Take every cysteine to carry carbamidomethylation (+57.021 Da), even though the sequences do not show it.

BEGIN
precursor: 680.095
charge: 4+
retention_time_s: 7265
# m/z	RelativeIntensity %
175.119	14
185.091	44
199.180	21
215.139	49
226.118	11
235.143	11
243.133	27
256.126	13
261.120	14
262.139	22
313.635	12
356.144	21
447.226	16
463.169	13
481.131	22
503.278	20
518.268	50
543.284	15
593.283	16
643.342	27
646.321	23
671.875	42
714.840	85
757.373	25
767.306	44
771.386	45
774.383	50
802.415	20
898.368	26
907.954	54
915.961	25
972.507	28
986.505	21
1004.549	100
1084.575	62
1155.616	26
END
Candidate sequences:
1. EDRPTSSRPSAPFITSTLQQAASNR - 0.90
Mods: none; Formula: C113H185N37O41; Share of listed intensity explained: 34%; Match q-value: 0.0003; From protein: DNA topoisomerase 1 (topA, Q9HZJ5); Residues: 277-301; Stretches of unproven order: E1-F13, T15-T17, A22-N24
Peaks accounted for: {"714.84": "b13 2+", "774.38": "y7", "518.27": "y5", "771.39": "b14 2+", "972.51": "b18 2+", "757.37": "y7-NH3", "915.96": "b17 2+", "646.32": "y6", "447.23": "y4", "175.12": "y1", "256.13": "internal PSA"}

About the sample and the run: Biological source: Pseudomonas aeruginosa PAO1. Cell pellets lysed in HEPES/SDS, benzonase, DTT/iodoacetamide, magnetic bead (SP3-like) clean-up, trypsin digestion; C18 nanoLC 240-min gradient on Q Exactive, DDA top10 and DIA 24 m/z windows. Sample details: material: cells; medium: M9 minimal medium; time: 16 h (mid-log phase). The enzyme used for digestion was trypsin. Recorded on Q Exactive.